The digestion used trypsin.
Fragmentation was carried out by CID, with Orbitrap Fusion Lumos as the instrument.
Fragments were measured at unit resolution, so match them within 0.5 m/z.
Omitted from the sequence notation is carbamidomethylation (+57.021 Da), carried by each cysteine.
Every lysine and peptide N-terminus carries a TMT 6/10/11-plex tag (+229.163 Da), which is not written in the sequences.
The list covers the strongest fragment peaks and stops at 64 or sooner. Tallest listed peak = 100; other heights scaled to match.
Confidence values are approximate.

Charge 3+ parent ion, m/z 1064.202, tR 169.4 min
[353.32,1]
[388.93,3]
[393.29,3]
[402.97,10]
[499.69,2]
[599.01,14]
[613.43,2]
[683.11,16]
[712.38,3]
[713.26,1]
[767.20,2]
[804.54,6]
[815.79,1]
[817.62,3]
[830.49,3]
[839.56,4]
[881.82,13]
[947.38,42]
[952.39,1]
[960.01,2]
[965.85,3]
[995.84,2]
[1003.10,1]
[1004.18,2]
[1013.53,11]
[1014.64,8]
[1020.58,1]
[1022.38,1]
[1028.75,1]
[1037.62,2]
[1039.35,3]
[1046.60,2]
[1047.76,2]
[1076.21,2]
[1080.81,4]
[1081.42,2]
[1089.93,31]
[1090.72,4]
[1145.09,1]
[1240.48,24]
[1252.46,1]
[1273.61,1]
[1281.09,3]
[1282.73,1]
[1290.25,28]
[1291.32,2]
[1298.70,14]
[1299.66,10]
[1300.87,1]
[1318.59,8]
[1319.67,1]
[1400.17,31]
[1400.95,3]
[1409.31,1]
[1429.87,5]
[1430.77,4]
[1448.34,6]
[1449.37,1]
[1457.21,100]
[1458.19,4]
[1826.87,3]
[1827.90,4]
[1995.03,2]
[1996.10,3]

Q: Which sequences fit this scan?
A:
* RPSYAPPPTPAPATQMPSTPGFVGYNPY: 99%

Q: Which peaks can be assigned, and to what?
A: y3+ at 393.29 | b5++ at 402.97 | b9++ at 599.01 | b11++ at 683.11 | y6+ at 712.38 | y6+ isotope at 713.26 | b5+ at 804.54 | b14++ at 817.62 | b15++ at 881.82 | b16++ at 947.38 | y9+ at 1013.53 | y9+ isotope at 1014.64 | b18++ at 1039.35 | b19-H2O++ at 1080.81 | b19++ at 1089.93 | b22++ at 1240.48 | y12+ at 1298.70 | y12+ isotope at 1299.66 | b24++ at 1318.59 | b25++ at 1400.17 | y13+ at 1429.87 | y13+ isotope at 1430.77 | b26++ at 1457.21 | y17+ at 1826.87 | y19+ at 1995.03 | y19+ isotope at 1996.10

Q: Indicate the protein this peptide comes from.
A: SWI/SNF-related matrix-associated actin-dependent regulator of chromatin subfamily E member 1 (SMARCE1, Q969G3), residues 4 to 31.